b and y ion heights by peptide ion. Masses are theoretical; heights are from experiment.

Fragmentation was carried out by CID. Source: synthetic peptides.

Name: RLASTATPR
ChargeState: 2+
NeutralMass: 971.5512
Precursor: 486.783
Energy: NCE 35
MZ: [175.119, 265.158, 270.192, 272.172, 273.156, 300.677, 316.672, 341.230, 351.201, 352.190, 373.219, 399.727, 408.732, 428.262, 444.257, 529.309, 545.304, 600.346, 632.336, 701.394, 703.373, 798.447, 816.457]
intensity: [36, 1, 3, 21, 2, 2, 1, 5, 5, 4, 10, 6, 9, 9, 12, 6, 8, 23, 17, 100, 39, 15, 75]
ion: ["y1", "b5 2+", "b2", "y2", "y5 2+", "b6 2+", "y6 2+", "b3", "b7 2+", "y7 2+", "y3", "b8 2+", "y8 2+", "b4", "y4", "b5", "y5", "b6", "y6", "b7", "y7", "b8", "y8"]

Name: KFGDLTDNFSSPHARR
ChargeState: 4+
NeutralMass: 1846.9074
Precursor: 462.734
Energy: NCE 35
MZ: [167.100, 175.119, 212.794, 270.162, 270.816, 276.171, 281.155, 318.688, 319.839, 331.679, 333.192, 357.853, 362.204, 389.193, 396.195, 402.257, 405.720, 429.878, 446.214, 448.219, 467.573, 479.254, 505.915, 506.572, 519.748, 536.276, 539.316, 558.606, 561.303, 563.264, 573.945, 593.789, 636.369, 644.313, 655.307, 662.351, 723.401, 723.836, 758.369, 759.355, 777.378, 810.433, 837.405, 860.414, 891.421, 957.501, 1038.489, 1071.544]
intensity: [1, 2, 1, 1, 1, 2, 1, 3, 6, 16, 2, 11, 16, 9, 17, 1, 100, 13, 13, 16, 1, 34, 9, 1, 28, 25, 1, 3, 19, 3, 8, 22, 5, 7, 1, 9, 1, 1, 1, 1, 5, 1, 1, 1, 3, 1, 1, 1]
ion: ["b3 2+", "y1", "y5 3+", "y4 2+", "y7 3+", "b2", "b5 2+", "y5 2+", "y8 3+", "b6 2+", "b3", "y9 3+", "y6 2+", "b7 2+", "y10 3+", "y3", "y7 2+", "y11 3+", "b8 2+", "b4", "y12 3+", "y8 2+", "y13 3+", "b14 3+", "b9 2+", "y9 2+", "y4", "b15 3+", "b5", "b10 2+", "y15 3+", "y10 2+", "y5", "y11 2+", "b12 2+", "b6", "y6", "b13 2+", "y13 2+", "b14 2+", "b7", "y7", "b15 2+", "y15 2+", "b8", "y8", "b9", "y9"]

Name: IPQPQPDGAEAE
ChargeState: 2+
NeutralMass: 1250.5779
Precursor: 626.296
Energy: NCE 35
MZ: [211.144, 219.098, 339.203, 348.140, 419.177, 436.255, 476.199, 564.314, 591.226, 661.367, 688.278, 776.394, 816.337, 833.415, 904.452, 913.390, 1033.495, 1041.448, 1104.532, 1138.501]
intensity: [1, 28, 7, 8, 4, 2, 5, 55, 8, 4, 44, 9, 2, 4, 28, 12, 100, 1, 70, 1]
ion: ["b2", "y2", "b3", "y3", "y4", "b4", "y5", "b5", "y6", "b6", "y7", "b7", "y8", "b8", "b9", "y9", "b10", "y10", "b11", "y11"]

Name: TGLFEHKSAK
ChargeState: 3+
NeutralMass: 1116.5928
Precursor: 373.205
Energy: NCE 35
MZ: [147.113, 153.095, 159.076, 217.142, 218.150, 272.160, 285.672, 305.182, 343.169, 350.193, 407.216, 419.229, 423.727, 433.277, 450.732, 480.269, 486.251, 508.780, 548.271, 570.336, 685.330, 699.378, 813.425, 846.447]
intensity: [4, 1, 19, 3, 3, 11, 22, 4, 50, 6, 7, 4, 59, 6, 1, 100, 10, 89, 2, 4, 1, 2, 1, 1]
ion: ["y1", "y3 2+", "b2", "y4 2+", "y2", "b3", "y5 2+", "y3", "b6 2+", "y6 2+", "b7 2+", "b4", "y7 2+", "y4", "b8 2+", "y8 2+", "b9 2+", "y9 2+", "b5", "y5", "b6", "y6", "b7", "y7"]

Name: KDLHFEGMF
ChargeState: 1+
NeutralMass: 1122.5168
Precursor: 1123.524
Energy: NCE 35
MZ: [354.148, 357.213, 483.191, 494.272, 630.259, 641.341, 767.318, 770.383, 827.405, 880.402, 958.445, 995.429]
intensity: [1, 1, 1, 12, 4, 18, 15, 32, 14, 36, 100, 13]
ion: ["y3", "b3", "y4", "b4", "y5", "b5", "y6", "b6", "b7", "y7", "b8", "y8"]

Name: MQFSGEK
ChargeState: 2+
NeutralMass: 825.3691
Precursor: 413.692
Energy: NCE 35
MZ: [147.113, 260.106, 276.155, 284.142, 333.177, 348.172, 407.175, 420.209, 494.207, 551.228, 567.277, 680.271, 695.336]
intensity: [7, 38, 2, 2, 4, 7, 12, 8, 2, 2, 100, 7, 17]
ion: ["y1", "b2", "y2", "y5 2+", "y3", "y6 2+", "b3", "y4", "b4", "b5", "y5", "b6", "y6"]